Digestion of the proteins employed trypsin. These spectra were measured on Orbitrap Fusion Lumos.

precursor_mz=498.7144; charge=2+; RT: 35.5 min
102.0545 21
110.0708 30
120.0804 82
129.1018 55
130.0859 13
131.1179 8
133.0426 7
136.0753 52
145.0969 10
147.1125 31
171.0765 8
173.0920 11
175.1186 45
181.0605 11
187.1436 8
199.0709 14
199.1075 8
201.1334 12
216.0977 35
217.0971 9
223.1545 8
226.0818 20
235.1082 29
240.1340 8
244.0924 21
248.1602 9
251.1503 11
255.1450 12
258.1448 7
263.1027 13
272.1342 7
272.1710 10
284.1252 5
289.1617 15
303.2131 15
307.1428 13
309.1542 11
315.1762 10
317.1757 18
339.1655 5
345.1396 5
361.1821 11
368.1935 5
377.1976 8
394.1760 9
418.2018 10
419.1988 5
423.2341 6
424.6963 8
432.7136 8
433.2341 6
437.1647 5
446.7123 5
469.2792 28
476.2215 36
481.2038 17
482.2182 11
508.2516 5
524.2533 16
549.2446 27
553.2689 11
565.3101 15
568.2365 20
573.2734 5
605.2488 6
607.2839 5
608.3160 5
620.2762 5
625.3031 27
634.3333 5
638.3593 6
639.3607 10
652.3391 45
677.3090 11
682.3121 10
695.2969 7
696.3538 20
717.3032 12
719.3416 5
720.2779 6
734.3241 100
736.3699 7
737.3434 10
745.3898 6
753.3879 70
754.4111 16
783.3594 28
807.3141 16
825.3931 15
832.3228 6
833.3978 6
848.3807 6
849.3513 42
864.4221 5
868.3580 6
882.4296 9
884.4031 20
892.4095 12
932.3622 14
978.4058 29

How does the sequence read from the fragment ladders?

A precursor at m/z 498.7144 with charge 2+ means a neutral mass of 995.414 Da.

y series from the C-terminal end, starting value H2O + H+ (19.018):
y1 175.1186: +156.1008 = R
y2 289.1617: +114.0431 = N
y3 418.2018: +129.0401 = E
y4 549.2446: +131.0428 = M
y5 677.3090: +128.0644 = Q
y6 734.3241: +57.0151 = G
y7 849.3513: +115.0272 = D
Gap from the last y ion to MH+: 147.07 = F

Sequence matched: FDGQMENR (theoretical mass 995.413 Da).

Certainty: 99%
Ions assigned: 734.3241 y6+ | 120.0804 immonium F | 175.1186 y1+ | 849.3513 y7+ | 235.1082 a2+ | 549.2446 y4+ | 102.0545 immonium E | 289.1617 y2+ | 263.1027 b2+ | 717.3032 y6-NH3+ | 677.3090 y5+ | 418.2018 y3+ | 272.1342 y2-NH3+ | 832.3228 y7-NH3+